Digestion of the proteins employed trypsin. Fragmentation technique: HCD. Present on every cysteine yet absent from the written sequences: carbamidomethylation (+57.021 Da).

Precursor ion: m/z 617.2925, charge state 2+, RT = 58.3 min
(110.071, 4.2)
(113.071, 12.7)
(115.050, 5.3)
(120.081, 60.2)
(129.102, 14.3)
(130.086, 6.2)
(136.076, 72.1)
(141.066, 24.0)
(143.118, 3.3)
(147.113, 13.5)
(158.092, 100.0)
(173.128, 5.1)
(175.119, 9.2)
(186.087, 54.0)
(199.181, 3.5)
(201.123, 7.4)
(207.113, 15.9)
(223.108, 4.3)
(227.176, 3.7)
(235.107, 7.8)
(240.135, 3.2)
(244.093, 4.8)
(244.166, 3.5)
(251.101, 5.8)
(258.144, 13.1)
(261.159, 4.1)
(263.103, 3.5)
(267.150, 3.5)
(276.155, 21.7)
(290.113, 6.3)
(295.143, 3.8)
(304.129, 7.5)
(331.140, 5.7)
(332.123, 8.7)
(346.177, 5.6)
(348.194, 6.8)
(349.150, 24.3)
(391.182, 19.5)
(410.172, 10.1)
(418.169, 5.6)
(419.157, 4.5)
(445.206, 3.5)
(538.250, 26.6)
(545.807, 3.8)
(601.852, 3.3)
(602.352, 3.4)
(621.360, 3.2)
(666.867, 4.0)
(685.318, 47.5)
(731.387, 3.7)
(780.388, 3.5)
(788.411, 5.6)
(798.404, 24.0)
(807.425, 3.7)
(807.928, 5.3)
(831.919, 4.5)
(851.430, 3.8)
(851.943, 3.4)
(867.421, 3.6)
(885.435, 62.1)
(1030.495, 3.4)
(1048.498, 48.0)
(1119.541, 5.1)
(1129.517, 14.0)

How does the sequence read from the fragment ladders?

The 2+ precursor ion, m/z 617.2925, has neutral mass 1232.570 Da.

y ladder from the C-terminus, baseline water + proton = 19.018:
y1 147.113: +128.095 = K
y2 276.155: +129.042 = E
y3 391.182: +115.027 = D
y4 538.250: +147.068 = F
y5 685.318: +147.068 = F
y6 798.404: +113.086 = L/I
y7 885.435: +87.031 = S
y8 1048.498: +163.063 = Y
y9 1119.541: +71.043 = A
Intact peptide (MH+) less the final y ion: 114.04 = N

Starting from a proton (1.007), the b series reads from the N-terminus:
b2 186.087: +185.080 = a gap, perhaps A + N, or G + Q
b3 349.150: +163.063 = Y

Spectrum assigned to NAYSIFFDEK (calc. 1232.571 Da). The steps do not tell L from I, so the letters chosen there are not shown by the ladders.

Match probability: 99%
Peaks accounted for: {"imm F": 120.081, "y1-H2O": 129.102, "y1-NH3": 130.086, "imm Y": 136.076, "y1": 147.113, "a2": 158.092, "internal SI-CO": 173.128, "b2": 186.087, "internal SI": 201.123, "internal AY-CO": 207.113, "internal YS-CO": 223.108, "internal AY": 235.107, "internal YS": 251.101, "y2-H2O": 258.144, "internal IF": 261.159, "internal FD": 263.103, "internal FF-CO": 267.150, "y2": 276.155, "internal FF": 295.143, "b3-H2O": 331.140, "b3-NH3": 332.123, "internal SIF": 348.194, "b3": 349.150, "y3": 391.182, "internal FFD": 410.172, "b4-H2O": 418.169, "b4-NH3": 419.157, "y4": 538.250, "y5": 685.318, "y6-H2O": 780.388, "y6": 798.404, "y7-H2O": 867.421, "y7": 885.435, "y8-H2O": 1030.495, "y8": 1048.498, "y9": 1119.541}